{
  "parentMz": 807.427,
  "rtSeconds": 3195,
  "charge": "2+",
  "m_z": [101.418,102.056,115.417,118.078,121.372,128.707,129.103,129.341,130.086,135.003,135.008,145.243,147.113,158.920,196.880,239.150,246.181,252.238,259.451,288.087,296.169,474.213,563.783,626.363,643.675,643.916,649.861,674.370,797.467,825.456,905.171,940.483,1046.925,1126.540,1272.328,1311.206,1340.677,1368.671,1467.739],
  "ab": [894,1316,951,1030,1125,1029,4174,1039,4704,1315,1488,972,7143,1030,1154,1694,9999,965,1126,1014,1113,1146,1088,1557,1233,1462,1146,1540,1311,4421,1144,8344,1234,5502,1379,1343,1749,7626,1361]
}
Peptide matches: {"VRALE(cam)EANADLEVK": 0.15, "(cam)-VRALEEANADLEVK": 0.10}
Marked peaks, taking the likeliest candidate: 102.056 (immonium E), 129.103 (y1-H2O), 130.086 (y1-NH3), 147.113 (y1), 239.150 (b2-NH3), 246.181 (y2), 563.783 (b10²⁺), 626.363 (b5), 674.370 (y6), 940.483 (b8), 1126.540 (b10), 1340.677 (y12-H2O), 1368.671 (b12), 1467.739 (b13)

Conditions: Taxonomy: Mus musculus. Recorded for this sample: fraction: SAX fraction pH 11. Protease used: trypsin. For these spectra the fragmentation method was HCD.